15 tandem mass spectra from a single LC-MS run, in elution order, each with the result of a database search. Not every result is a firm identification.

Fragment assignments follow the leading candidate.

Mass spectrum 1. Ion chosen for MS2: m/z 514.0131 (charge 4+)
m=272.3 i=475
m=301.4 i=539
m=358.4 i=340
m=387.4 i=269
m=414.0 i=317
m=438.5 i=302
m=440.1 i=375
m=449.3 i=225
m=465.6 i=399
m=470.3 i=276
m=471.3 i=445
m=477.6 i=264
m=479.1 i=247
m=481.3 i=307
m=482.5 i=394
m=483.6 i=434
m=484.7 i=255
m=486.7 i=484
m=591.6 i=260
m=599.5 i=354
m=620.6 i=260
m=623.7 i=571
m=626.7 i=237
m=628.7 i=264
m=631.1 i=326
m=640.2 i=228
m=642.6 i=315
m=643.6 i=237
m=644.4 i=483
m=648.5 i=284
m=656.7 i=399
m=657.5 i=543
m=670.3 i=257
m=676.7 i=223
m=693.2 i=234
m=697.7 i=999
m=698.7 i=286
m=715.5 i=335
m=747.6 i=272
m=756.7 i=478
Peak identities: -
Proposed peptide: unassigned

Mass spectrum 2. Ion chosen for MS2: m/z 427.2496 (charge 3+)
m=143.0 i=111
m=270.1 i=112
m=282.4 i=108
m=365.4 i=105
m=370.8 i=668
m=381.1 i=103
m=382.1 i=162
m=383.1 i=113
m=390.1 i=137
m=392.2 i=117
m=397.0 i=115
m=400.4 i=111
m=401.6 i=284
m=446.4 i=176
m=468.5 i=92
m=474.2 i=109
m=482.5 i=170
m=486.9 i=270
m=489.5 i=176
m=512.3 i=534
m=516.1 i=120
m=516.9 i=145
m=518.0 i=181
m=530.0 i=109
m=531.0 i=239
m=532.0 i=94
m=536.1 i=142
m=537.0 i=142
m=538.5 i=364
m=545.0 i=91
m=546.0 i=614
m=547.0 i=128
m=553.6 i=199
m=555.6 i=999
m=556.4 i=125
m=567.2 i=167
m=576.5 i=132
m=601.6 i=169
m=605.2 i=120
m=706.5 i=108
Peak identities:
m/z 446.4: y4
m/z 401.6: y7++
m/z 555.6: y9++
m/z 370.8: y9+++
m/z 605.2: y10++
m/z 365.4: b3
m/z 706.5: b6
m/z 482.5: b8++
m/z 518.0: b9++
m/z 143.0: a2
Proposed peptide: AVH(cam)ILDKEAVK
Chance of being right: 65%
Lower-ranked matches: AVHILD(cam)KEAVK - 5%; other - 30%

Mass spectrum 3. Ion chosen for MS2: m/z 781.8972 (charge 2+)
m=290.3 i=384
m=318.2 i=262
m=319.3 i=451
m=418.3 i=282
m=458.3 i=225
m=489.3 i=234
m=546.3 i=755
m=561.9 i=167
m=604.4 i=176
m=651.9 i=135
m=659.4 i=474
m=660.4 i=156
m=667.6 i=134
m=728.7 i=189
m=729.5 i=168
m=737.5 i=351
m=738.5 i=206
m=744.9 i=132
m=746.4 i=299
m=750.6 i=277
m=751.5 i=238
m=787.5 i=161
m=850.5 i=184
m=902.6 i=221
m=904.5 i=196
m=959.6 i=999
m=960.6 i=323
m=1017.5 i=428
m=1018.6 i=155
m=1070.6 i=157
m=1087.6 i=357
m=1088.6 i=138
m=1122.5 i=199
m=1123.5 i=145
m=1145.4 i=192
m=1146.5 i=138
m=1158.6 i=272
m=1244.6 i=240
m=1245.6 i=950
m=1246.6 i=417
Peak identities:
m/z 319.3: y3
m/z 418.3: y4
m/z 489.3: y5
m/z 546.3: y6
m/z 659.4: y7
m/z 787.5: y8
m/z 902.6: y9
m/z 959.6: y10
m/z 1087.6: y11
m/z 1158.6: y12
m/z 1245.6: y13
m/z 318.2: b2
m/z 604.4: b5
m/z 904.5: b8
m/z 1017.5: b9
m/z 1145.4: b11
m/z 1244.6: b12
m/z 1070.6: y11-NH3
m/z 458.3: b4-H2O
m/z 290.3: a2
m/z 660.4: y7 isotope
m/z 960.6: y10 isotope
m/z 1018.6: b9 isotope
m/z 1088.6: y11 isotope
m/z 1146.5: b11 isotope
m/z 1246.6: y13 isotope
Proposed peptide: (cam)-FLSAQGDQLGAVGSR
Chance of being right: 65%
Lower-ranked matches: other - 35%

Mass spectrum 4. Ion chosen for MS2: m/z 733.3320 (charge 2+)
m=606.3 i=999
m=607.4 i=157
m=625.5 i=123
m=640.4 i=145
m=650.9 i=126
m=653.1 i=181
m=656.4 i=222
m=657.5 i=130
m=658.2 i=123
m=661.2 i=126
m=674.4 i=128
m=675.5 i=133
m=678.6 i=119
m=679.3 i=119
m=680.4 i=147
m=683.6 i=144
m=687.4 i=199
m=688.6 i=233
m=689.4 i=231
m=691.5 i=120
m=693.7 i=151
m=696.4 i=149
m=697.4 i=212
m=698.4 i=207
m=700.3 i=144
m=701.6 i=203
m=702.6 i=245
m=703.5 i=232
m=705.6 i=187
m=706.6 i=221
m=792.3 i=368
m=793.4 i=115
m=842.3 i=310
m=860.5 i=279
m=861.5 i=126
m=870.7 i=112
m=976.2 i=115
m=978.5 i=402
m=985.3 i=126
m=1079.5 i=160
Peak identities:
m/z 606.3: y6
m/z 792.3: y7
m/z 978.5: y8
m/z 1079.5: y9
m/z 674.4: b6
m/z 860.5: b7
m/z 842.3: b7-H2O
m/z 607.4: y6 isotope
m/z 793.4: y7 isotope
m/z 861.5: b7 isotope
Proposed peptide: AADETWE(cam)PFASGK
Chance of being right: 40%
Lower-ranked matches: other - 60%

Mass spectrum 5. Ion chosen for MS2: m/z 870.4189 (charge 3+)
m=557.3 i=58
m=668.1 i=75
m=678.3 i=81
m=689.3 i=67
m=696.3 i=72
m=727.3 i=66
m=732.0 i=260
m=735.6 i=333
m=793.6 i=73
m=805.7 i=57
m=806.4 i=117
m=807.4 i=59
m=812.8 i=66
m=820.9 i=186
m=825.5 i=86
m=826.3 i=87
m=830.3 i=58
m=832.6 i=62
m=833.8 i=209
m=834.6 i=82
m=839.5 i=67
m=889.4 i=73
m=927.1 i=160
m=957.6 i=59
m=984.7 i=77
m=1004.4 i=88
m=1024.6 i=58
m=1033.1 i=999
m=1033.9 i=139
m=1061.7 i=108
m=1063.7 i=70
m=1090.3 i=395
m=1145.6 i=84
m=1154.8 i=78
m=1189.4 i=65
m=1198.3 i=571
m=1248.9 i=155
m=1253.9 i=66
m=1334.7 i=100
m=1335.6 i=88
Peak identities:
m/z 678.3: y5
m/z 806.4: y6
m/z 1063.7: y9
m/z 1334.7: y12
m/z 668.1: y12++
m/z 732.0: y13++
m/z 805.7: y14++
m/z 833.8: y15++
m/z 927.1: y16++
m/z 984.7: y17++
m/z 1033.1: y18++
m/z 1090.3: y19++
m/z 727.3: y19+++
m/z 1154.8: y20++
m/z 1198.3: y21++
m/z 1248.9: y22++
m/z 1145.6: y20-H2O++
m/z 957.6: b18-H2O++
m/z 807.4: y6 isotope
m/z 1335.6: y12 isotope
Proposed peptide: ITSENPDE(cam)GFKPSSGTVQELNFR
Chance of being right: 65%
Lower-ranked matches: ITSENPD(cam)EGFKPSSGTVQELNFR - 10%; other - 25%

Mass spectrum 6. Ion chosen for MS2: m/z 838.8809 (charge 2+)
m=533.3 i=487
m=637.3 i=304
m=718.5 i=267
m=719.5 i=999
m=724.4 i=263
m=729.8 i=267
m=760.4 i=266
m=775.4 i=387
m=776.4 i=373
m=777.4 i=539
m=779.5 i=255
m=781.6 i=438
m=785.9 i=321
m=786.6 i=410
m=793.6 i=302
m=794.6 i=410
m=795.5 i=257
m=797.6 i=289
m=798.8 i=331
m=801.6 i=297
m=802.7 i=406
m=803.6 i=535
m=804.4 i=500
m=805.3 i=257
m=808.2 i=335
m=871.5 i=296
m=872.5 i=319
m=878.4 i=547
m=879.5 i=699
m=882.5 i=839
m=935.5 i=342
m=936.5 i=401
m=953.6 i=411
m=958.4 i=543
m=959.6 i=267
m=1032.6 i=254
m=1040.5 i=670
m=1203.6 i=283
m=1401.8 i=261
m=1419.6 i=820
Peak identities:
m/z 533.3: y4
m/z 719.5: y5
m/z 882.5: y6
m/z 953.6: y7
m/z 1040.5: y8
m/z 1203.6: y9
m/z 1419.6: y11
m/z 637.3: b5
m/z 724.4: b6
m/z 958.4: b8
m/z 1401.8: b11
m/z 959.6: b8 isotope
Proposed peptide: (cam)-TVSEYSAYWEQTR
Chance of being right: 70%
Lower-ranked matches: other - 30%

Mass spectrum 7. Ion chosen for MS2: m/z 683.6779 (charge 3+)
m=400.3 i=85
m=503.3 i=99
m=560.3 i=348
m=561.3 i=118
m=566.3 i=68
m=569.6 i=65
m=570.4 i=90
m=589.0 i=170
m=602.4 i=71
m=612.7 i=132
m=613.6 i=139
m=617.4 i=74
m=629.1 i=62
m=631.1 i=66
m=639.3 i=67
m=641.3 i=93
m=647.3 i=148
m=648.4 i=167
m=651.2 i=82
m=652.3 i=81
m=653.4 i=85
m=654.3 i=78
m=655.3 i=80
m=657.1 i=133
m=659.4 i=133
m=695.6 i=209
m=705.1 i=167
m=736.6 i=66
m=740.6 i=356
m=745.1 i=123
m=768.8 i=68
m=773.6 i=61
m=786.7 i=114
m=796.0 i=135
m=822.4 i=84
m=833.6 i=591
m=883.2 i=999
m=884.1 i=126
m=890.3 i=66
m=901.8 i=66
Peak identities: -
Proposed peptide: no confident match

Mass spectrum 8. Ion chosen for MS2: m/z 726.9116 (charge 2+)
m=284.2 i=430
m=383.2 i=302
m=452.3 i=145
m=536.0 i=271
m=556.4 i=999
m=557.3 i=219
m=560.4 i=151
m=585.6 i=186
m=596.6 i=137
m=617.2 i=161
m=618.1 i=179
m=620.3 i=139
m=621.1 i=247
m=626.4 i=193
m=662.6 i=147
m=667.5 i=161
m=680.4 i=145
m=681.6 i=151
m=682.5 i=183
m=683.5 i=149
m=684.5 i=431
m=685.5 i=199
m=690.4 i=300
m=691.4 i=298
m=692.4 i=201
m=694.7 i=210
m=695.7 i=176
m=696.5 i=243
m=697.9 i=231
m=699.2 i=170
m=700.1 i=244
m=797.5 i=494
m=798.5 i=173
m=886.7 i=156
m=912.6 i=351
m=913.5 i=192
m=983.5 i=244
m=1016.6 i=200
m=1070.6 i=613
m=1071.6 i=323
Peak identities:
m/z 556.4: y5
m/z 684.5: y6
m/z 797.5: y7
m/z 912.6: y8
m/z 983.5: y9
m/z 1070.6: y10
m/z 536.0: y10++
m/z 585.6: y11++
m/z 621.1: y12++
m/z 284.2: b3
m/z 383.2: b4
m/z 667.5: y6-NH3
m/z 452.3: b5-H2O
m/z 557.3: y5 isotope
m/z 685.5: y6 isotope
m/z 798.5: y7 isotope
m/z 913.5: y8 isotope
m/z 1071.6: y10 isotope
Proposed peptide: (fo)-ALAVSADLKPNGIR
Chance of being right: 70%
Lower-ranked matches: other - 30%

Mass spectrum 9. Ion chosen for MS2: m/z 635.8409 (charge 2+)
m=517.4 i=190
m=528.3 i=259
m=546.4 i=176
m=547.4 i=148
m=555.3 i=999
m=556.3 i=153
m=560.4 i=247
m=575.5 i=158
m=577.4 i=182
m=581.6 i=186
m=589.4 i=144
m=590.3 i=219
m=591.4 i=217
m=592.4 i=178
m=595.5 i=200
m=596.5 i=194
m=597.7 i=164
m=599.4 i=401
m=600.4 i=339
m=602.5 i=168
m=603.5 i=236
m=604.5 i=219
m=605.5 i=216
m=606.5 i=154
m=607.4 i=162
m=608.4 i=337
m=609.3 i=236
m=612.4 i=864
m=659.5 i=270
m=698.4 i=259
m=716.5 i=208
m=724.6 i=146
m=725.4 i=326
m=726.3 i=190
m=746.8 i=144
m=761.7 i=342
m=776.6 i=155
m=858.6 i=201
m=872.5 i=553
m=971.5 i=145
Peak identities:
m/z 555.3: y4
m/z 612.4: y5
m/z 725.4: y6
m/z 872.5: y7
m/z 971.5: y8
m/z 546.4: b5
m/z 659.5: b6
m/z 716.5: b7
m/z 528.3: b5-H2O
m/z 698.4: b7-H2O
m/z 556.3: y4 isotope
m/z 726.3: y6 isotope
Proposed peptide: EGLVFLGPPE(cam)R
Chance of being right: 70%
Lower-ranked matches: other - 30%

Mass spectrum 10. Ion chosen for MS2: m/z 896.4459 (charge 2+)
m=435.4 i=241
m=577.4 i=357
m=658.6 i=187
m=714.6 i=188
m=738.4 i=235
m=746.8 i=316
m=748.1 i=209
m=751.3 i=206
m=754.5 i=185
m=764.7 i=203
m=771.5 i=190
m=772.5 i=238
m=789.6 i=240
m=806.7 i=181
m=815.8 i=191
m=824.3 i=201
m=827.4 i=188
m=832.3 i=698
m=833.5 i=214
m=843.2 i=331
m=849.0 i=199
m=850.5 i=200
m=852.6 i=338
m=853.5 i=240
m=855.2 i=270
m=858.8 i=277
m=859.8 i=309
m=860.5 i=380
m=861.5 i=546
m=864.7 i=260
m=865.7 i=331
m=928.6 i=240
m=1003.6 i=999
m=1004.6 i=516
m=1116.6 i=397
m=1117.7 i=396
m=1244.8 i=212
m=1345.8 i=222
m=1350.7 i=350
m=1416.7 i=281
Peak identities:
m/z 435.4: y3
m/z 832.3: y7
m/z 1003.6: y9
m/z 1116.6: y10
m/z 1244.8: y11
m/z 1345.8: y12
m/z 1416.7: y13
m/z 789.6: b7
m/z 771.5: b7-H2O
m/z 772.5: b7-NH3
m/z 1004.6: y9 isotope
Proposed peptide: NNFATQINGPANDFLR
Chance of being right: 90%
Precursor mass error: +4.0 ppm | Matched intensity: 35%

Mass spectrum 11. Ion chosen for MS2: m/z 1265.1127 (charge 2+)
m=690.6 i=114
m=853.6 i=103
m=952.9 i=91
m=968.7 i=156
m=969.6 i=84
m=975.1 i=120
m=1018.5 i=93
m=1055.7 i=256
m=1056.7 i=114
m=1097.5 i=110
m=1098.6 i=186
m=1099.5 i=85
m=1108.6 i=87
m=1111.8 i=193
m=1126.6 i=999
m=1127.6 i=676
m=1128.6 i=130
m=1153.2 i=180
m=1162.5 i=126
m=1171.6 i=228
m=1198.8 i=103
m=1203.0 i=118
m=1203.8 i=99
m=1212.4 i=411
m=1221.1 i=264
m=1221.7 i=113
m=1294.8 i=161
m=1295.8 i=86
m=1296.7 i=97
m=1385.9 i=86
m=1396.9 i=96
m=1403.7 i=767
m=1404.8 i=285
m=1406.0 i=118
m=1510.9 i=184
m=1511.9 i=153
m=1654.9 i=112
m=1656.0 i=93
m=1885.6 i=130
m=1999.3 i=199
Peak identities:
m/z 1403.7: y15
m/z 690.6: b6
m/z 853.6: b7
m/z 968.7: b8
m/z 1055.7: b9
m/z 1126.6: b10
m/z 1294.8: b12
m/z 1510.9: b14
m/z 1654.9: b16
m/z 1108.6: b10-H2O
m/z 1098.6: a10
m/z 969.6: b8 isotope
m/z 1056.7: b9 isotope
m/z 1127.6: b10 isotope
m/z 1295.8: b12 isotope
m/z 1404.8: y15 isotope
m/z 1511.9: b14 isotope
m/z 1656.0: b16 isotope
Proposed peptide: YVLTGRYDSAPATDGSGTALGWTVA
Chance of being right: 90%
Precursor mass error: -3.0 ppm | Matched intensity: 59% | Specificity: one end was not made by the enzyme

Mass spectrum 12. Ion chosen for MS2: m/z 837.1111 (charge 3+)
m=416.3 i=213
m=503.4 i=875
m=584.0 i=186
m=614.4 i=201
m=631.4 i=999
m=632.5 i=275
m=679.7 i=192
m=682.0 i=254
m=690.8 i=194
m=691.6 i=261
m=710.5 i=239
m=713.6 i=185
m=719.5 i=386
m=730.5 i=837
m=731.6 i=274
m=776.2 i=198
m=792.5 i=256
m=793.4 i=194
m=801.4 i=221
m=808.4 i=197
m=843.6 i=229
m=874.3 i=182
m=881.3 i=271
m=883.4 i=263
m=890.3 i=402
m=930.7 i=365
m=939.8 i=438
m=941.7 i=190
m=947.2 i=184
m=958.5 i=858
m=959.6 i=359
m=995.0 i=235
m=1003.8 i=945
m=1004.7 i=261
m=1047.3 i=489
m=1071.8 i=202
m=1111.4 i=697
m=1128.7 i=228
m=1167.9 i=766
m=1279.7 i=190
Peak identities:
m/z 416.3: y3
m/z 503.4: y4
m/z 631.4: y5
m/z 730.5: y6
m/z 843.6: y7
m/z 958.5: y8
m/z 1071.8: y9
m/z 1128.7: y10
m/z 584.0: b10++
m/z 1279.7: b11
m/z 690.8: b12++
m/z 719.5: b13++
m/z 776.2: b14++
m/z 890.3: b16++
m/z 939.8: b17++
m/z 1003.8: b18++
m/z 1047.3: b19++
m/z 1111.4: b20++
m/z 1167.9: b21++
m/z 614.4: y5-NH3
m/z 682.0: b12-H2O++
m/z 710.5: b13-H2O++
m/z 930.7: b17-H2O++
m/z 632.5: y5 isotope
m/z 731.6: y6 isotope
m/z 959.6: y8 isotope
Proposed peptide: LQVEHTVTEEITGIDLVQSQIR picked at isotope +1
Chance of being right: 65%
Lower-ranked matches: LQ(deam)VEHTVTEEITGIDLVQSQIR - 20%; other - 15%

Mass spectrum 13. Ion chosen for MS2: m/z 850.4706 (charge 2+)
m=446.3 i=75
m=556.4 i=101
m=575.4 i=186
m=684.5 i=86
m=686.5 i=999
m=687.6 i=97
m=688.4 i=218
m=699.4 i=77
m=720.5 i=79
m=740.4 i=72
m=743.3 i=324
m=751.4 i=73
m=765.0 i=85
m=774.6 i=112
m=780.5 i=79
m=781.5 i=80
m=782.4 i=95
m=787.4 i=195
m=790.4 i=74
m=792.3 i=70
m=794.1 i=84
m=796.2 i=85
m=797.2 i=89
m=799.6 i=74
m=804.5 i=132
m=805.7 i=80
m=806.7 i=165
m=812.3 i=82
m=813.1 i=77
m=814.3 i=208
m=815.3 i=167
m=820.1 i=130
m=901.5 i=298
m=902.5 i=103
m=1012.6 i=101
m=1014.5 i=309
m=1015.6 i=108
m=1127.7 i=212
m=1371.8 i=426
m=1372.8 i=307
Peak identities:
m/z 575.4: y4
m/z 688.4: y5
m/z 787.4: y6
m/z 901.5: y7
m/z 1014.5: y8
m/z 1127.7: y9
m/z 1371.8: y11
m/z 743.3: y12++
m/z 799.6: b7
m/z 1012.6: b9
m/z 556.4: b5-NH3
m/z 781.5: b7-H2O
m/z 782.4: b7-NH3
m/z 686.5: b6 or y11++
m/z 902.5: y7 isotope
m/z 1015.6: y8 isotope
m/z 1372.8: y11 isotope
Proposed peptide: TNIPFLLNVLE(cam)NQK
Chance of being right: 55%
Lower-ranked matches: TNIPFLLNVLENQK(cam) - 5%; other - 40%

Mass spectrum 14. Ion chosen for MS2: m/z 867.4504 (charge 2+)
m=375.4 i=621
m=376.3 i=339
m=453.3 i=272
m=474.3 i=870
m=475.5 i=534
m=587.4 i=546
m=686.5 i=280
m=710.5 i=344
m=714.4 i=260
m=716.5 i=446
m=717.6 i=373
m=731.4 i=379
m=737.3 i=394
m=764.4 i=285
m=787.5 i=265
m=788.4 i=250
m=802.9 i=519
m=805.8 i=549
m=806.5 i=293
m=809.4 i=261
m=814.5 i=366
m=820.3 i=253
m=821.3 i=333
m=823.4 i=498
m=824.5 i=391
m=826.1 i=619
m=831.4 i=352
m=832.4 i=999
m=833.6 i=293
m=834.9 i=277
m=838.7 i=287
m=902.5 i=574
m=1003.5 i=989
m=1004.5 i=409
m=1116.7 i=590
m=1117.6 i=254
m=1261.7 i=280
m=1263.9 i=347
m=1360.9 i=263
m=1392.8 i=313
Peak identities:
m/z 375.4: y3
m/z 474.3: y4
m/z 587.4: y5
m/z 716.5: y6
m/z 902.5: y7
m/z 1003.5: y8
m/z 1116.7: y9
m/z 1263.9: y10
m/z 1392.8: y11
m/z 802.9: y13++
m/z 731.4: b6
m/z 832.4: b7
m/z 453.3: b4-H2O
m/z 714.4: b6-NH3
m/z 814.5: b7-H2O
m/z 833.6: b7 isotope
m/z 1004.5: y8 isotope
m/z 1117.6: y9 isotope
Proposed peptide: ELVEFLTE(cam)EIVAER
Chance of being right: 70%
Lower-ranked matches: other - 30%

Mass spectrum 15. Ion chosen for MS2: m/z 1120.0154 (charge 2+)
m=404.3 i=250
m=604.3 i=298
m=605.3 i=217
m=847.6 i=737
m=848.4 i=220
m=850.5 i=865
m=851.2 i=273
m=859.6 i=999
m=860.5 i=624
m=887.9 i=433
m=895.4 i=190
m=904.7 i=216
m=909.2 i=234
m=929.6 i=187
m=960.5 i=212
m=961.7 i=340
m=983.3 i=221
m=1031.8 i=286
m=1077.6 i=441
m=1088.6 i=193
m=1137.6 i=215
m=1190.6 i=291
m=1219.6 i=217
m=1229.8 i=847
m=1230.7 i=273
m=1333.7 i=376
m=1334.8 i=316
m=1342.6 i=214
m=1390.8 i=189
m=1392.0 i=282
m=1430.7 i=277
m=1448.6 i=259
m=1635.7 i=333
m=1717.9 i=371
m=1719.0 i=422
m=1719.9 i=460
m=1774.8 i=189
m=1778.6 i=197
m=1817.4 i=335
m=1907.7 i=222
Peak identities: -
Proposed peptide: none found

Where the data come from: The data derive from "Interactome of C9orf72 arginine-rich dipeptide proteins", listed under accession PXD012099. The sample comes from Drosophila melanogaster. Tandem affinity purification (protein G/streptavidin GSTAP tag, TEV cleavage) of dipeptide proteins from fly heads; trypsin digestion; C8 tip cleanup; nanoLC C18 90 min gradient; LTQ Orbitrap Velos top-15 DDA with CID; Mascot search. Sample conditions: material: brain (adult neurons); genotype: elavGS-driven polyGR (90-100 repeats) with GSTAP tag; treatment: bait: polyGR; extract: tandem affinity purification (GSTAP). Proteolytic enzyme: trypsin. Instrument: LTQ Orbitrap Velos (fragmentation by CID). The fragment scans are low resolution (about ±0.5 m/z).